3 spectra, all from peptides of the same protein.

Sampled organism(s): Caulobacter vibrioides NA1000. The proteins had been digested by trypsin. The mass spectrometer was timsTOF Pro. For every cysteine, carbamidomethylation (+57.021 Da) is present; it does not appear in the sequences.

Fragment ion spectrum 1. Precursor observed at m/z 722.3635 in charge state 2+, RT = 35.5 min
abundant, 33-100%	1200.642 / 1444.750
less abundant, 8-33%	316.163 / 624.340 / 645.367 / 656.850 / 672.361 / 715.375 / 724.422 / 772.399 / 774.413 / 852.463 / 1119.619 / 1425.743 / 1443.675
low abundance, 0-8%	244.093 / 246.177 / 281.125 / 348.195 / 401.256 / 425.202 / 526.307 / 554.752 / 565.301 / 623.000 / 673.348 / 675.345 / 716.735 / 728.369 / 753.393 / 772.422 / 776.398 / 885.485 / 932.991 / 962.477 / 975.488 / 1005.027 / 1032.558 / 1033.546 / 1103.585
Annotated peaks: y3 425.20, y5 675.35, y6 772.40, y7 885.49, y8 1032.56, y9 1103.59, y10 1200.64, b2 244.09, PAF internal 316.16
Interpretation: NEPAFLPHIYDK
Est. probability: 0.99

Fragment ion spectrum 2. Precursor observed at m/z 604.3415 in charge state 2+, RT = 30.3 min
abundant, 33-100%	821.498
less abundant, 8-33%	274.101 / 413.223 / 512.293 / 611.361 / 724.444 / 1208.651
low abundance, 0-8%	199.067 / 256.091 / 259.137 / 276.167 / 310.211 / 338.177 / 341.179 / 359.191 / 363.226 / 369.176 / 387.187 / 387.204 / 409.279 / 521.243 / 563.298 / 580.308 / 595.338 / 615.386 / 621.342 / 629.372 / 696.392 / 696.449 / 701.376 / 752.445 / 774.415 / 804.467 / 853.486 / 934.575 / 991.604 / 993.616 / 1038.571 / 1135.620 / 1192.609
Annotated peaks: y2 276.17, y3 413.22, y4 512.29, y5 611.36, y6 724.44, y7 821.50, y8 934.58, y9 991.60, b3 274.10, b4 387.19, b7 696.39, y2-NH3 259.14, y7-NH3 804.47, b3-H2O 256.09, b4-H2O 369.18, a4 359.19, precursor-H2O++ 595.34, PLV internal 310.21, PLVV internal 409.28
Interpretation: ESGLPLVVHTR
Est. probability: 0.99

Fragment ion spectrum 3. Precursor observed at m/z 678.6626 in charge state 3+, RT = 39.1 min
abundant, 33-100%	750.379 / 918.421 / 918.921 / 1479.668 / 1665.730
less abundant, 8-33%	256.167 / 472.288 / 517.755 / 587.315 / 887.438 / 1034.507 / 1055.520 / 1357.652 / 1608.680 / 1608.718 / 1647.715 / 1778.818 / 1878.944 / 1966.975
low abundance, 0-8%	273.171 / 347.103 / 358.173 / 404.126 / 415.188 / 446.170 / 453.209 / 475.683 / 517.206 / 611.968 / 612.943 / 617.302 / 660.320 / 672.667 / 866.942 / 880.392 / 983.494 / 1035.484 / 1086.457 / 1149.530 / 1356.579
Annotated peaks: y4 472.29, y5 587.32, y6 750.38, y7 887.44, y8 1034.51, y8++ 517.76, y9 1149.53, y11++ 660.32, y12 1479.67, y13 1608.72, y14 1665.73, y15 1778.82, y16++ 918.42, b3 256.17, y14-H2O 1647.72, precursor-H2O+++ 672.67, GEC internal 347.10, GECG internal 404.13, CGLD internal 446.17, y16++ 13C 918.92
Interpretation: VVGIGECGLDFHYDLSPR
Est. probability: 0.99

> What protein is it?
Mg-dependent Dnase TatD (CCNA_01898, A0A0H3C8G2).

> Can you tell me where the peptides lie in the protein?
VVGIGECGLDFHYDLSPR (90-107), ESGLPLVVHTR (123-133), NEPAFLPHIYDK (221-232).

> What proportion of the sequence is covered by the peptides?
Coverage: 41 of 262 residues, 16%.